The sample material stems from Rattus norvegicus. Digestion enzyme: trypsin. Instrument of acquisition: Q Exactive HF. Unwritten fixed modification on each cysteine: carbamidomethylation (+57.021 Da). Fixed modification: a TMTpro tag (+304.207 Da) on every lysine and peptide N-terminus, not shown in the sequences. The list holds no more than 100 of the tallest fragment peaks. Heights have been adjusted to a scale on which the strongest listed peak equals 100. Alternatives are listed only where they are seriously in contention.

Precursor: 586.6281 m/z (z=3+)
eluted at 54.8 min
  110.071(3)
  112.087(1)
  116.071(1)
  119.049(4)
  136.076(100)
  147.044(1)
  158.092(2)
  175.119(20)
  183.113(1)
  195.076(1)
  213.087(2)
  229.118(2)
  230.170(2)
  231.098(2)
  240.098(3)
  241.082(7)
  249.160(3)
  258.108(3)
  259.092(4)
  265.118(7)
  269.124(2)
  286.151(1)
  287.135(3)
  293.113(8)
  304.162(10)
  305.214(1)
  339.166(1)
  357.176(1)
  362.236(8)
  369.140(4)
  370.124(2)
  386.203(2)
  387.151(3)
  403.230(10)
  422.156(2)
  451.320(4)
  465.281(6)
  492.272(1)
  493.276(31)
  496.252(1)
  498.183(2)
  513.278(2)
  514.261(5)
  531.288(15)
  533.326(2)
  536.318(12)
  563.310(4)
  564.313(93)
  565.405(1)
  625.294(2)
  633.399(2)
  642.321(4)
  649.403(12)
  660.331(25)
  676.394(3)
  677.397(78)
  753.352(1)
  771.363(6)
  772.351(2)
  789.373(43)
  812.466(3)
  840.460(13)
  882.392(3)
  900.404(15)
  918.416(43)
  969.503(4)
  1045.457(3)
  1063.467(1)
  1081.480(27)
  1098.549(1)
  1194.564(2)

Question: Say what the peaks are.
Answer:
175.119 → y1
304.162 → y2
403.230 → y3
531.288 → y4
660.331 → y5
789.373 → y6
918.416 → y7
1081.480 → y8
1194.564 → y9
362.236 → b1
493.276 → b2
564.313 → b3
677.397 → b4
840.460 → b5
969.503 → b6
1098.549 → b7
158.092 → y1-NH3
286.151 → y2-H2O
287.135 → y2-NH3
386.203 → y3-NH3
513.278 → y4-H2O
514.261 → y4-NH3
642.321 → y5-H2O
771.363 → y6-H2O
772.351 → y6-NH3
900.404 → y7-H2O
1063.467 → y8-H2O
465.281 → a2
536.318 → a3
649.403 → a4
812.466 → a5
229.118 → int VE
231.098 → int EE-CO
240.098 → int EQ-H2O
241.082 → int EE-H2O
258.108 → int EQ
259.092 → int EE
265.118 → int YE-CO
293.113 → int YE
339.166 → int EQV-H2O
357.176 → int EQV
369.140 → int EEQ-H2O
387.151 → int EEQ
422.156 → int YEE
112.087 → Imm-R-NH3
136.076 → Imm-Y
305.214 → tag ion

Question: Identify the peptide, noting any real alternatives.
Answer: {"GMALYEEEQVER": "firm, 99%"}

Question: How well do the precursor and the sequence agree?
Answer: Calculated m/z 586.6282 implies an error of -0.1 ppm.

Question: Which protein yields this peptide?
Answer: Rabphilin-3A (Rph3a, P47709), residues 523 to 534.

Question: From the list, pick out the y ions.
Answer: y1, y2, y3, y4, y5, y6, y7, y8 and y9.